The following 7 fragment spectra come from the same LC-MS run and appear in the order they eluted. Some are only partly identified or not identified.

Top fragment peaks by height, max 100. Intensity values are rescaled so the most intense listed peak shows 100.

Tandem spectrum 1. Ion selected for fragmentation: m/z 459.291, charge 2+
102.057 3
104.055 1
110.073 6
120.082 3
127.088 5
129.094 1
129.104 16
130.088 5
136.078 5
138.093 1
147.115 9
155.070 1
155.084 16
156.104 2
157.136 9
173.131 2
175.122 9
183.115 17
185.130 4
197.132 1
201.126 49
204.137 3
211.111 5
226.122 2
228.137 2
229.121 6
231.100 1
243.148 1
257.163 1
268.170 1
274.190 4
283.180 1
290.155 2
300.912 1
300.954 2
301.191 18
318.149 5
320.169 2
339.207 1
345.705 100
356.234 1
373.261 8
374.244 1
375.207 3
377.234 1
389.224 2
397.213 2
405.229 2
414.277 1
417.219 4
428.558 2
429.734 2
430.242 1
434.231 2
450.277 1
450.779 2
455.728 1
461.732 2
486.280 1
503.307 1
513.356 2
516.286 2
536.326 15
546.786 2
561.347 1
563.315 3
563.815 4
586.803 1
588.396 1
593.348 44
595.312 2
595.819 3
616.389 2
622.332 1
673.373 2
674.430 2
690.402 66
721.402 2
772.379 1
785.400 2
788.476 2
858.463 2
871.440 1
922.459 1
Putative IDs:
  KNIFIPGK isolated at M+1 | 0.90
Peak identities: y1 at 147.12, y2 at 204.14, y3 at 301.19, y4 at 414.28, y5 at 561.35, y6 at 674.43, y7 at 788.48, b2 at 243.15, b3 at 356.23, b4 at 503.31, b5 at 616.39, y1-H2O at 129.10, y1-NH3 at 130.09, y3-H2O at 283.18, b2-NH3 at 226.12, b3-NH3 at 339.21, b4-NH3 at 486.28, a5 at 588.40, prec-NH3^2 at 450.28, immonium F at 120.08, prec-NH3^2 13C at 450.78

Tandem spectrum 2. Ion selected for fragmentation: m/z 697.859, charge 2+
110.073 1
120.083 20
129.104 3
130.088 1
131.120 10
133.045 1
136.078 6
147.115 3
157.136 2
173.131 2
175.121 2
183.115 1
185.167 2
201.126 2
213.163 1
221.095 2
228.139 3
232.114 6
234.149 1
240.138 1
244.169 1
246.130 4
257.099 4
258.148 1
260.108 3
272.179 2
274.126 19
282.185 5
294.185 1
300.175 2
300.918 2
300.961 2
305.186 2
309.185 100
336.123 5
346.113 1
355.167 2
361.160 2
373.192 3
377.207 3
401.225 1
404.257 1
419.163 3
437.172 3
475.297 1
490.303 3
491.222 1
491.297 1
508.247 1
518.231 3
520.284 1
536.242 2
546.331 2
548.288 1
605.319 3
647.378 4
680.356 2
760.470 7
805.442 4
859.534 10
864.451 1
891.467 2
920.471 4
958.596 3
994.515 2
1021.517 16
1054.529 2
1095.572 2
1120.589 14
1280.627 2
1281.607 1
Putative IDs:
  IC(+57.02)VTDSIDLTEK isolated at M+1 | 0.99
Peak identities: y1 at 147.12, y3 at 377.21, y5 at 605.32, y7 at 805.44, y8 at 920.47, y9 at 1021.52, y10 at 1120.59, y11 at 1280.63, b2 at 274.13, b3 at 373.19, y1-H2O at 129.10, y1-NH3 at 130.09, y2-H2O at 258.15, a2 at 246.13, int C(+57.02)VT at 361.16, immonium C(cam) at 133.05

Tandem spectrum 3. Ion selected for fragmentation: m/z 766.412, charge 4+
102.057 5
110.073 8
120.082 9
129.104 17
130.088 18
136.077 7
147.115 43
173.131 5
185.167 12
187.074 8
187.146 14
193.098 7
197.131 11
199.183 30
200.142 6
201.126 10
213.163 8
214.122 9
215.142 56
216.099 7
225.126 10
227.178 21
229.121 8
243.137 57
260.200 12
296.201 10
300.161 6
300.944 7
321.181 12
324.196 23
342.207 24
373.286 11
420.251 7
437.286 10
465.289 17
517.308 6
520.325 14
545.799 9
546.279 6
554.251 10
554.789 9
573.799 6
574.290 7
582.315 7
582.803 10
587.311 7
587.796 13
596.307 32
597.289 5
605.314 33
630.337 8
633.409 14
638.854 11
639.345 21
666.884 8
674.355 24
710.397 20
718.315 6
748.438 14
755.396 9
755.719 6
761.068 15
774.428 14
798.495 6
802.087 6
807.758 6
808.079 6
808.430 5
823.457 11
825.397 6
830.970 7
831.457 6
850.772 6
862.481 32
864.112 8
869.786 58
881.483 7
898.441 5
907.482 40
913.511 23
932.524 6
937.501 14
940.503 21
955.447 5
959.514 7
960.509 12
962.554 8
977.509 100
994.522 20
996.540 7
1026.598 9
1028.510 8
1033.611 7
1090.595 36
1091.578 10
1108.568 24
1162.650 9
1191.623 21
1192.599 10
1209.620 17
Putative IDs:
  ELVLGEEDGKETTIQSGLESADKVIVSSK isolated at M+1 | 0.99
Peak identities: y1 at 147.12, y3 at 321.18, y4 at 420.25, y10 at 1033.61, y10^2 at 517.31, y11 at 1162.65, y13^2 at 666.88, y14^2 at 710.40, y15^2 at 774.43, y16^2 at 830.97, y19^2 at 996.54, y23^3 at 807.76, y24^3 at 850.77, y25^3 at 869.79, y26^3 at 907.48, y27^3 at 940.50, b2 at 243.14, b3 at 342.21, y1-H2O at 129.10, y1-NH3 at 130.09, b2-H2O at 225.13, b3-H2O at 324.20, b4-H2O at 437.29, a1 at 102.06, a2 at 215.14, int LGE at 300.16

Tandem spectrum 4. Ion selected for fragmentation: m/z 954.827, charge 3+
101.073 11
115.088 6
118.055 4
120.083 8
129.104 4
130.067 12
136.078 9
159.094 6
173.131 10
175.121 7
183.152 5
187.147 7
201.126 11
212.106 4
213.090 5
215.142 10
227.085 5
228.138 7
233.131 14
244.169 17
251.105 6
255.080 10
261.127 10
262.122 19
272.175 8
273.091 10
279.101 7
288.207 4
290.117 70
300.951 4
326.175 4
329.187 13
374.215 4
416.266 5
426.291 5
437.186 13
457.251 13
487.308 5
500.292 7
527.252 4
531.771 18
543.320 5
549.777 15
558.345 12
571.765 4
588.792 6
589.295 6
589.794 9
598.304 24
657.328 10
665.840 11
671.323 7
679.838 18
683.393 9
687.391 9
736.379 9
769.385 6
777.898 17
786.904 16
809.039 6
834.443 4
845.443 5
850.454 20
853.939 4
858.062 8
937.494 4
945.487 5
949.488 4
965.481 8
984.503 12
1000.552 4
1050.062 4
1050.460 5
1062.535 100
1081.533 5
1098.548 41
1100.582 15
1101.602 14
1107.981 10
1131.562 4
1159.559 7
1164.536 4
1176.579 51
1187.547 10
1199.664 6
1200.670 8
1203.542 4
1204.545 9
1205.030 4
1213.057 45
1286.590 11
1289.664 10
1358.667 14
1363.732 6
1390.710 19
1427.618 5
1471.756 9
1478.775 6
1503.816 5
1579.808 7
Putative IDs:
  RLGVAGEWDNPYITLNPDYEAAQIR isolated at M+1 | 0.99
Peak identities: y1 at 175.12, y2 at 288.21, y3 at 416.27, y4 at 487.31, y5 at 558.35, y6 at 687.39, y7 at 850.45, y8 at 965.48, y9 at 1062.54, y9^2 at 531.77, y10 at 1176.58, y10^2 at 588.79, y11 at 1289.66, y12 at 1390.71, b4 at 426.29, b7 at 683.39, b9 at 984.50, b10 at 1098.55, b10^2 at 549.78, b11^2 at 598.30, b12 at 1358.67, b12^2 at 679.84, b13 at 1471.76, b13^2 at 736.38, b14^2 at 786.90, y10-NH3 at 1159.56, y18-NH3^2 at 1081.53, b11-H2O^2 at 589.30, b11-NH3^2 at 589.79, b12-NH3^2 at 671.32, b14-H2O^2 at 777.90, b15-H2O^2 at 834.44, int IT-CO at 187.15, int NP at 212.11, int PD at 213.09, int IT at 215.14, int LN at 228.14, int PY-CO at 233.13, int DY-CO at 251.11, int PY at 261.13, int DY at 279.10, int TLN at 329.19, int PYI at 374.22, immonium Q at 101.07, immonium Y at 136.08, immonium W at 159.09

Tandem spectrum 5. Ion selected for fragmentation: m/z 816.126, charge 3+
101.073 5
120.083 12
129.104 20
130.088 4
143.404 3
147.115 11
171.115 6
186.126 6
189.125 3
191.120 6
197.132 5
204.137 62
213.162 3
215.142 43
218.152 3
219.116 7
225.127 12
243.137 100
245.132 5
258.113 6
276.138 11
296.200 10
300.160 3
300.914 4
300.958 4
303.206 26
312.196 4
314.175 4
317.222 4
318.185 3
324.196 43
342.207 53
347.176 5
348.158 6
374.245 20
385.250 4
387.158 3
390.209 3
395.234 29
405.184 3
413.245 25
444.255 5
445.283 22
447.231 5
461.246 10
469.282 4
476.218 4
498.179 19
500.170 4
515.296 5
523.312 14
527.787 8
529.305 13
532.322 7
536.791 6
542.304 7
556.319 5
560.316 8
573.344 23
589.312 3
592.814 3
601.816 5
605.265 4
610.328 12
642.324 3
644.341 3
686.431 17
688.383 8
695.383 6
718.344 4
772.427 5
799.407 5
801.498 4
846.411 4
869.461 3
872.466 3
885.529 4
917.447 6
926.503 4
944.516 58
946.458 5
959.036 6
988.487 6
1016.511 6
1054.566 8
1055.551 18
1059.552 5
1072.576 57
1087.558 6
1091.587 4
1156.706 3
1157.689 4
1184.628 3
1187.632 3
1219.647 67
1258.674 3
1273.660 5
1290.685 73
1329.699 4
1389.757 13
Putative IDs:
  KLTSQYEQLIQEVLKDPDVAK isolated at M+1 | 0.30
Peak identities: y1 at 147.12, y2 at 218.15, y3 at 317.22, y5 at 529.31, y7 at 772.43, y16^2 at 944.52, b9 at 1091.59, b16^2 at 959.04, y1-H2O at 129.10, y1-NH3 at 130.09, b4-NH3 at 413.25, b10-NH3 at 1187.63, immonium Q at 101.07

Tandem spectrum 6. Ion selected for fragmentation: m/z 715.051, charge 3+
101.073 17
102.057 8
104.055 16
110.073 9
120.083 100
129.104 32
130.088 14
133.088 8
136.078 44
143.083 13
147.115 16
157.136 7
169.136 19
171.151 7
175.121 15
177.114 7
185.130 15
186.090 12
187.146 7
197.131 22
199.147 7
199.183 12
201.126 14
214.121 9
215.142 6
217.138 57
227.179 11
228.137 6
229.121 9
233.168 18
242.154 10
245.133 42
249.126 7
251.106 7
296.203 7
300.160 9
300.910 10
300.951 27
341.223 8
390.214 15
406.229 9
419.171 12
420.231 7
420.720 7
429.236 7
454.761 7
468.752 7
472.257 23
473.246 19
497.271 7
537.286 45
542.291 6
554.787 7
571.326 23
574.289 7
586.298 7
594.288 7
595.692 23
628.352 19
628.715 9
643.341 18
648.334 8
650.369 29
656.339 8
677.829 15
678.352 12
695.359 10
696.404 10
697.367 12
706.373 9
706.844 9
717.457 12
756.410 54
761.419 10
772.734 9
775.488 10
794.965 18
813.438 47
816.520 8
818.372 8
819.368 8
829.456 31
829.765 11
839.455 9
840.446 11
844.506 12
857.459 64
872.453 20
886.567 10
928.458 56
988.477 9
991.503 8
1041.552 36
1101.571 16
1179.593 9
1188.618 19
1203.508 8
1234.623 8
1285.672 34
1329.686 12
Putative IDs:
  RISDVGQTPFLDYLFNTR isolated at M+1 | 0.99
Peak identities: y1 at 175.12, y3 at 390.21, y4 at 537.29, y5 at 650.37, y6 at 813.44, y7 at 928.46, y8 at 1041.55, y9 at 1188.62, y10 at 1285.67, y10^2 at 643.34, b4 at 472.26, b5 at 571.33, b6 at 628.35, b7 at 756.41, b8 at 857.46, b8^2 at 429.24, b10 at 1101.57, b12 at 1329.69, y9-NH3^2 at 586.30, b8-H2O at 839.46, b8-H2O^2 at 420.23, b8-NH3^2 at 420.72, b9-H2O^2 at 468.75, b10-H2O^2 at 542.29, b12-H2O^2 at 656.34, int GQ at 186.09, int IS at 201.13, int PF-CO at 217.14, int LD at 229.12, int PF at 245.13, int PFLD at 473.25, immonium Q at 101.07, immonium F at 120.08, immonium Y at 136.08

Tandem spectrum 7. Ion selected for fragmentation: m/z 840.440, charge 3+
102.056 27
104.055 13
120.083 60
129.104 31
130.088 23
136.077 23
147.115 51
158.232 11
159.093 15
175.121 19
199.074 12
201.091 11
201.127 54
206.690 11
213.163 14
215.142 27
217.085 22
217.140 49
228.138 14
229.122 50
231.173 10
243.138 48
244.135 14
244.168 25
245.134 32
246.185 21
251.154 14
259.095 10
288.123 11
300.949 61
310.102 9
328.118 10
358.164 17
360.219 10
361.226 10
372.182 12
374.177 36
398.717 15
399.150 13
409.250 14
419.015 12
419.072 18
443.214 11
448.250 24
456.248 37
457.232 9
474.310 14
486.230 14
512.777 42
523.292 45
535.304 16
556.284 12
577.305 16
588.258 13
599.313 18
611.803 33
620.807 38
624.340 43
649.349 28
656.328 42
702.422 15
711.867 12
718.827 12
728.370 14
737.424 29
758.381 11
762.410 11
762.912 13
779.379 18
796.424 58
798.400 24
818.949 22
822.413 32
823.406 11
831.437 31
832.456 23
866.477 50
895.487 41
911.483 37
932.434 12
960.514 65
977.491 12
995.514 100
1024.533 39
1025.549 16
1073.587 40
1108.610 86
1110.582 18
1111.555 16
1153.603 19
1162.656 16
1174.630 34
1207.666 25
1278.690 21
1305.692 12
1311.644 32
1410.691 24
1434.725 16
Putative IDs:
  LHNVANFVESEAVIEELTNYVK isolated at M+1 | 0.99
Peak identities: y1 at 147.12, y2 at 246.19, y3 at 409.25, y4 at 523.29, y5 at 624.34, y6 at 737.42, y7 at 866.48, y8 at 995.51, y9 at 1108.61, y10 at 1207.67, y11 at 1278.69, b2 at 251.15, b5 at 535.30, b6 at 649.35, b7 at 796.42, b7^2 at 398.72, b8 at 895.49, b8^2 at 448.25, b9 at 1024.53, b9^2 at 512.78, b10 at 1111.56, b10^2 at 556.28, b11^2 at 620.81, b12 at 1311.64, b12^2 at 656.33, b13 at 1410.69, b14^2 at 762.41, y1-H2O at 129.10, y1-NH3 at 130.09, y8-H2O at 977.49, b7-NH3 at 779.38, b11-H2O^2 at 611.80, int ES-H2O at 199.07, int EA at 201.09, int VE-CO at 201.13, int VI at 213.16, int LT at 215.14, int ES at 217.09, int VE at 229.12, int IE at 243.14, int EE at 259.10, int SEA at 288.12, int IEE at 372.18, immonium E at 102.06, immonium F at 120.08, immonium Y at 136.08, b14^2 13C at 762.91

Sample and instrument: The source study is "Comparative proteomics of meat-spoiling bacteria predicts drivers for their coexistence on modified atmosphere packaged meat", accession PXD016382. The sample: material: bacterial cells; medium: meat simulation medium; time: exponential growth phase. Digest: trypsin. Which instrument and fragmentation? Q Exactive HF-X and HCD.